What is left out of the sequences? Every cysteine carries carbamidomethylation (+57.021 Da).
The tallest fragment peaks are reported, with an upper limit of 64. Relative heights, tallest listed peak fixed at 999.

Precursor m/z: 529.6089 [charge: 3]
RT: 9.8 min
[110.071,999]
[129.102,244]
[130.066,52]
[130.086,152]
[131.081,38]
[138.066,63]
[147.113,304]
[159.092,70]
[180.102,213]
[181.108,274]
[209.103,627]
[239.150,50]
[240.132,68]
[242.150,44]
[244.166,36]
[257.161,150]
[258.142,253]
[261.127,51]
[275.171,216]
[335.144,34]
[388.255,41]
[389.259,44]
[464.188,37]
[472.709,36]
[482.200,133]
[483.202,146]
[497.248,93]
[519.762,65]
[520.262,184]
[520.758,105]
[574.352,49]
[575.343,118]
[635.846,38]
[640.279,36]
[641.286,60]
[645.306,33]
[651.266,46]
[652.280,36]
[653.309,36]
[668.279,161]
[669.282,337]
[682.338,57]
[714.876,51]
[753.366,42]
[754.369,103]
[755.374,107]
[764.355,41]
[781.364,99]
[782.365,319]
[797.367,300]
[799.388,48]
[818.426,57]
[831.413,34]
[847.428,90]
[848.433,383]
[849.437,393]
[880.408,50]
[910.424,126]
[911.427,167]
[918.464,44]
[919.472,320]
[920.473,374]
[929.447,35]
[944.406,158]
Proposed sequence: ASGTADDVTQIRPQK (0.90)
Elemental formula: C65H111N21O25
Precursor mass error: -0.7 ppm
Bonds covered: 4 of 14
Observed mass: 1585.805 Da
Stretches of unproven order: A1-S2, G3-T4, A5-P13
Ions assigned: 147.113 [y1], 258.142 [y2-NH3], 129.102 [y1-H2O], 275.171 [y2], 130.086 [y1-NH3], 257.161 [y2-H2O], 714.876 [y13++], 131.081 [a2], 635.846 [y11++]
Another precursor seems to contribute: HAGTDWIQK (2+, m/z 528.27): 209.103 [b2], 388.255 [y3], 482.200 [b5], 668.279 [b6], 781.364 [b7], 847.428 [y7], 918.464 [y8]

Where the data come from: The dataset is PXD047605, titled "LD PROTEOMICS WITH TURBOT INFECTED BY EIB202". The sample comes from Scophthalmus maximus. Conditions of this sample: material: liver lipid droplets; time: 48 hours post-injection; treatment: PBS injection (control). Enzyme: trypsin. Note that the data were acquired on Q Exactive HF with HCD fragmentation.